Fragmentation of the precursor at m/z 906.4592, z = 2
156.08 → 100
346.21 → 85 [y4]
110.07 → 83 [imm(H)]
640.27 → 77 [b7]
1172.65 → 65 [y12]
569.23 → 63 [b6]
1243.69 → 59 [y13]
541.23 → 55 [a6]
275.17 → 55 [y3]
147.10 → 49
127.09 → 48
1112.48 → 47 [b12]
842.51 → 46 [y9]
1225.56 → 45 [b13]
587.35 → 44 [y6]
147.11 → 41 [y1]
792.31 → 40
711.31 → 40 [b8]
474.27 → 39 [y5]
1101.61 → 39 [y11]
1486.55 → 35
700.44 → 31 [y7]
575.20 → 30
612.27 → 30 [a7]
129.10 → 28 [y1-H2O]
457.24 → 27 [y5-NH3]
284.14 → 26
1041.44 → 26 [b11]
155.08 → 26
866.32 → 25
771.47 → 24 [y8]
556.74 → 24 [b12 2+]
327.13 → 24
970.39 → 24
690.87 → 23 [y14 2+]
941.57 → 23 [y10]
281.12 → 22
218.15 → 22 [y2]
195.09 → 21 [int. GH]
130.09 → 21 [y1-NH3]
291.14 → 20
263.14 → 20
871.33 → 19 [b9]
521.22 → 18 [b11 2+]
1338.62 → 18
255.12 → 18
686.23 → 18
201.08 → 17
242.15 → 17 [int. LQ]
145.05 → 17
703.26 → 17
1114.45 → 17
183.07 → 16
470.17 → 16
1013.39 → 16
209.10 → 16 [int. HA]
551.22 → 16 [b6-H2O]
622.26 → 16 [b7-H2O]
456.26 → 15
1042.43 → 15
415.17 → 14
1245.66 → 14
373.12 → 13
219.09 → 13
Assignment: ASSEGHAAC(cam)VAALLQAGAK
Assignment confidence: 99%
PTMs: carbamidomethylation on C9; Molecular formula: C75H126N24O26S; Monoisotopic mass: 1810.8996 Da; Error: +2.4 ppm; Matched intensity: 63%; Cleavages seen: 14 of 18; Protein match: Uncharacterized protein (CHLRE_17g735350v5, A0A2K3CRC2); Residues: 256-274; Species: Chlamydomonas reinhardtii; Observed mass: 1810.904 Da

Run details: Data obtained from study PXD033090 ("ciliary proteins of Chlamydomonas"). Taxonomy: Chlamydomonas reinhardtii. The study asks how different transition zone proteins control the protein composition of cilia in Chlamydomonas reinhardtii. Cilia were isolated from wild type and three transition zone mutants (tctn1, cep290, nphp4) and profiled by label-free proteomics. Conditions of this sample: strain: 21gr (CC-1690, mt+); genotype: wild type; material: cilia. Digestion: trypsin. Mass spectrometer: Q Exactive HF. Fragmentation method: HCD.